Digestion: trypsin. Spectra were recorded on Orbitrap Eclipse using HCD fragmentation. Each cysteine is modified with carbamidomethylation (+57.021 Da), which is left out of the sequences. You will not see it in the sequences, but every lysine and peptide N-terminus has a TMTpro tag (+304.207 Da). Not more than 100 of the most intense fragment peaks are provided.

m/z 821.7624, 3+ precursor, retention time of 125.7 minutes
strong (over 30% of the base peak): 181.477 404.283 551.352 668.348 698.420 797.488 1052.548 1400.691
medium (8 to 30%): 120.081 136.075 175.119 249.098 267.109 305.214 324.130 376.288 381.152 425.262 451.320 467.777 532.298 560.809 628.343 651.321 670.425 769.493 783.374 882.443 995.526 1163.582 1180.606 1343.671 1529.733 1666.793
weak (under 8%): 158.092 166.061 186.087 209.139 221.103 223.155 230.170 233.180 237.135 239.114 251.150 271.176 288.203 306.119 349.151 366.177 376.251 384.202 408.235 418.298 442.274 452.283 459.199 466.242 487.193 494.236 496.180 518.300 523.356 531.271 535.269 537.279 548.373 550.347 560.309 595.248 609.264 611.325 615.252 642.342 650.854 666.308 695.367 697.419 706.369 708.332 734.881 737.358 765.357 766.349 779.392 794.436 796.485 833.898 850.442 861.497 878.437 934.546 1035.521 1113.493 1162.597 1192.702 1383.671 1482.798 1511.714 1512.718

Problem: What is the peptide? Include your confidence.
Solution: {"VFFVHEGYQGLVDGGEHIR": 0.99}

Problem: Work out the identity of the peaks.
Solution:
  120.08 F immonium
  136.08 Y immonium
  158.09 y1-NH3
  175.12 y1
  186.09 int(QG)
  209.14 int(VH-CO)
  223.16 int(HI-CO)
  237.14 int(VH)
  239.11 int(HE-CO)
  249.10 int(HE-H2O)
  251.15 int(HI)
  267.11 int(HE)
  271.18 y2-NH3
  288.20 y2
  305.21 intact tag
  306.12 int(HEG-H2O)
  324.13 int(HEG)
  349.15 int(GYQ)
  366.18 int(VHE)
  376.29 a1
  381.15 int(GGEH)
  384.20 int(FVH)
  404.28 b1
  408.24 y3-NH3
  425.26 y3
  467.78 b5 2+
  487.19 int(HEGY)
  523.36 a2
  531.27 int(FFVH)
  532.30 b6 2+
  537.28 y4-NH3
  551.35 b2
  560.81 b7 2+
  611.33 y5
  642.34 b8 2+
  651.32 y6-NH3
  668.35 y6
  670.43 a3
  698.42 b3
  706.37 b9 2+
  734.88 b10 2+
  766.35 y7-NH3
  769.49 a4
  783.37 y7
  797.49 b4
  833.90 y15 2+
  882.44 y8
  934.55 b5
  995.53 y9
  1035.52 y10-NH3
  1052.55 y10
  1162.60 y11-H2O
  1163.58 y11-NH3
  1180.61 y11
  1343.67 y12
  1383.67 y13-NH3
  1400.69 y13
  1511.71 y14-H2O
  1512.72 y14-NH3
  1529.73 y14
  1666.79 y15

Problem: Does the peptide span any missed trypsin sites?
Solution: Zero.

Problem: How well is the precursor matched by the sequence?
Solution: The theoretical m/z is 821.7629, which gives an error of -0.6 ppm.

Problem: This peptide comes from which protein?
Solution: ATP-dependent 6-phosphofructokinase, muscle type (Pfkm, P47857, Mus musculus), residues 48 to 66.